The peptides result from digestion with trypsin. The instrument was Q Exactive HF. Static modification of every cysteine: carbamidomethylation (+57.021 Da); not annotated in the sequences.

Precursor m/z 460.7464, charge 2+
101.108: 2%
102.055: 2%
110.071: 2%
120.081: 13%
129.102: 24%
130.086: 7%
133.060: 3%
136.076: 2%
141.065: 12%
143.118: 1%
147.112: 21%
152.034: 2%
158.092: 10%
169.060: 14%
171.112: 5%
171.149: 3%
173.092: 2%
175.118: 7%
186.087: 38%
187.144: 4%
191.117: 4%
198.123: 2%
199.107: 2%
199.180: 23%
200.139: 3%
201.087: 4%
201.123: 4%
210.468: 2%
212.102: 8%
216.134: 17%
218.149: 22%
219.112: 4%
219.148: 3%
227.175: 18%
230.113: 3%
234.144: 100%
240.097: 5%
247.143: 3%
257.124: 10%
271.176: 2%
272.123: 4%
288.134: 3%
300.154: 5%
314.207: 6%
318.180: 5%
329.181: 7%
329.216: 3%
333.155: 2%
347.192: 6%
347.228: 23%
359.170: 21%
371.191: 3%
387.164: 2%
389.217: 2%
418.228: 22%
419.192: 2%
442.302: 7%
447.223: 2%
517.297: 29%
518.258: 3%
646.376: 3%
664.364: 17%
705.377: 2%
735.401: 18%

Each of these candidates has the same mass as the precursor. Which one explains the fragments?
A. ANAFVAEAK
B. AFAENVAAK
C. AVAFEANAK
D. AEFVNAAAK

A, which is ANAFVAEAK. The b and y ions that match come to 9 for A, 4 for B, 5 for C and 4 for D.

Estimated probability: 99%
Peak assignments:
imm. K	101.108
imm. E	102.055
imm. F	120.081
y1-H2O	129.102
y1-NH3	130.086
internal VA-CO	143.118
y1	147.112
a2	158.092
b2-NH3	169.060
internal VA	171.112
internal AE-CO	173.092
b2	186.087
internal AF-CO	191.117
y2-H2O	200.139
internal AE	201.087
y2-NH3	201.123
y2	218.149
internal AF	219.112
internal FV-CO	219.148
b3-NH3	240.097
internal FV	247.143
b3	257.124
internal AEA	272.123
internal VAE	300.154
internal AFV	318.180
y3-H2O	329.181
internal NAF	333.155
y3	347.192
internal VAEA	371.191
b4-NH3	387.164
internal AFVA	389.217
y4	418.228
internal FVAE	447.223
y5	517.297
y6	664.364
y7	735.401